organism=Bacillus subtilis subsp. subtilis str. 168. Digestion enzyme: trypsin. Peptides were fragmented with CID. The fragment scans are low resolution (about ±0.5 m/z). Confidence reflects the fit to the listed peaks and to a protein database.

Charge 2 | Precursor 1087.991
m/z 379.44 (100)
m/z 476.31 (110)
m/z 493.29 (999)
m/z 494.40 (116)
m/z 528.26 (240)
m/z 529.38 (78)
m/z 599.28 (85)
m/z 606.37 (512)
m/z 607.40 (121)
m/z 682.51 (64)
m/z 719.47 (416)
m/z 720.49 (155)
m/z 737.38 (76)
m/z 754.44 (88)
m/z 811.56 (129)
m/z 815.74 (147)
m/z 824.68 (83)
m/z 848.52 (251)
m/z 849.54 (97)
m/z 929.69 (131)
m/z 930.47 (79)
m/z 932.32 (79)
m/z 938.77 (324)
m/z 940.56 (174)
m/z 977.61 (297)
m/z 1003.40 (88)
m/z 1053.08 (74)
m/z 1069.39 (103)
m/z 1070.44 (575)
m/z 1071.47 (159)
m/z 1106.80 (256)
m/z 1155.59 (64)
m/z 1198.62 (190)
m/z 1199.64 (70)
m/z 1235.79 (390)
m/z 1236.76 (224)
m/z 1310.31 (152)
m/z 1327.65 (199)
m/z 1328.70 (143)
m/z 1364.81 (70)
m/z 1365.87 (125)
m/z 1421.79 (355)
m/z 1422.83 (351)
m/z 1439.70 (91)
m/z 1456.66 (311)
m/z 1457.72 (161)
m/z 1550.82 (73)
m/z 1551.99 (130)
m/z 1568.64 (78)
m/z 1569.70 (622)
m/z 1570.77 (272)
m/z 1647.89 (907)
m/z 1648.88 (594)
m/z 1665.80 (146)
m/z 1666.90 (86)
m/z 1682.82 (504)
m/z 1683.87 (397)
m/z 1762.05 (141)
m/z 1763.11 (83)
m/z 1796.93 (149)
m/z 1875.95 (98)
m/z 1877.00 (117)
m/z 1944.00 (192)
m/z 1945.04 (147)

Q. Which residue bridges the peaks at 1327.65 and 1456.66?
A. A residue mass of 129.04, that of glutamate (E), matches the observed gap of 129.01.

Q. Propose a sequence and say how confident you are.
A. [Carbamidomethyl]-IENNPEGEEEEELINFGR
Estimated confidence: strong

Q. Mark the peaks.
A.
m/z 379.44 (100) y3
m/z 476.31 (110) y4-17
m/z 493.29 (999) y4
m/z 494.40 (116) y4 isotope
m/z 528.26 (240) b4
m/z 529.38 (78) b4 isotope
m/z 599.28 (85) unassigned
m/z 606.37 (512) y5
m/z 607.40 (121) unassigned
m/z 682.51 (64) unassigned
m/z 719.47 (416) y6
m/z 720.49 (155) y6 isotope
m/z 737.38 (76) b6-17
m/z 754.44 (88) b6
m/z 811.56 (129) b7
m/z 815.74 (147) unassigned
m/z 824.68 (83) y14^2
m/z 848.52 (251) y7
m/z 849.54 (97) y7 isotope
m/z 929.69 (131) y16-18^2
m/z 930.47 (79) unassigned
m/z 932.32 (79) unassigned
m/z 938.77 (324) y16^2
m/z 940.56 (174) b8
m/z 977.61 (297) y8
m/z 1003.40 (88) unassigned
m/z 1053.08 (74) unassigned
m/z 1069.39 (103) unassigned
m/z 1070.44 (575) unassigned
m/z 1071.47 (159) unassigned
m/z 1106.80 (256) y9
m/z 1155.59 (64) unassigned
m/z 1198.62 (190) b10
m/z 1199.64 (70) b10 isotope
m/z 1235.79 (390) y10
m/z 1236.76 (224) y10 isotope
m/z 1310.31 (152) unassigned
m/z 1327.65 (199) b11
m/z 1328.70 (143) b11 isotope
m/z 1364.81 (70) y11
m/z 1365.87 (125) unassigned
m/z 1421.79 (355) y12
m/z 1422.83 (351) y12 isotope
m/z 1439.70 (91) b12-17
m/z 1456.66 (311) b12
m/z 1457.72 (161) b12 isotope
m/z 1550.82 (73) y13
m/z 1551.99 (130) unassigned
m/z 1568.64 (78) unassigned
m/z 1569.70 (622) b13
m/z 1570.77 (272) b13 isotope
m/z 1647.89 (907) y14
m/z 1648.88 (594) y14 isotope
m/z 1665.80 (146) b14-17
m/z 1666.90 (86) b14-17 isotope
m/z 1682.82 (504) b14
m/z 1683.87 (397) b14 isotope
m/z 1762.05 (141) y15
m/z 1763.11 (83) y15 isotope
m/z 1796.93 (149) b15
m/z 1875.95 (98) y16
m/z 1877.00 (117) y16 isotope
m/z 1944.00 (192) b16
m/z 1945.04 (147) b16 isotope

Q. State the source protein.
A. Probable flavodoxin 2 (ykuP, O34589), residues 124 to 141.

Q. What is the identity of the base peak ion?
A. m/z 493.29 is identified as y4, representing the last 4 residues (NFGR), charge 1+.

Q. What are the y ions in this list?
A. y3, y4, y5, y6, y7, y8, y9, y10, y11, y12, y13, y14, y15 and y16.